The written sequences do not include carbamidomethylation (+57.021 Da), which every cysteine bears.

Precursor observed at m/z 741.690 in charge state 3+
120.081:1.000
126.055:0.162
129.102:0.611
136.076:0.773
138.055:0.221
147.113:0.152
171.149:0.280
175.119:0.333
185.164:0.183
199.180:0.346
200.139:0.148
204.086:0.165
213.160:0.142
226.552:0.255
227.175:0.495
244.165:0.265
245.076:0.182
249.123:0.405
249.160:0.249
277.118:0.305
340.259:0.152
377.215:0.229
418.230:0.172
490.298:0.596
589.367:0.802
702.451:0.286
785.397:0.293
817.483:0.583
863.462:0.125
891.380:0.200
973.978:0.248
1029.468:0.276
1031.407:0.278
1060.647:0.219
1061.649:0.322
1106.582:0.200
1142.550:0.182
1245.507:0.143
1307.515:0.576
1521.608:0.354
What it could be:
1. FEAEREEFN[Ammonia-loss]GDVDIVLTTR (leaning, 70%)
Fragment assignments: imm F 120.081 | y1 175.119 | internal IV-CO 185.164 | internal IV 213.160 | a2 249.123 | b2 277.118 | y3 377.215 | y4 490.298 | y5 589.367 | y6 702.451 | y7 817.483 | b7 891.380 | y17++ 973.978 | b11 1307.515 | b13 1521.608

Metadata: organism=Fervidobacterium pennivorans DSM 9078. Experimental condition: strain: DSM 9078; genome: CP003260. The proteins underwent trypsin digestion. Mass spectrometer used: Orbitrap Exploris 480.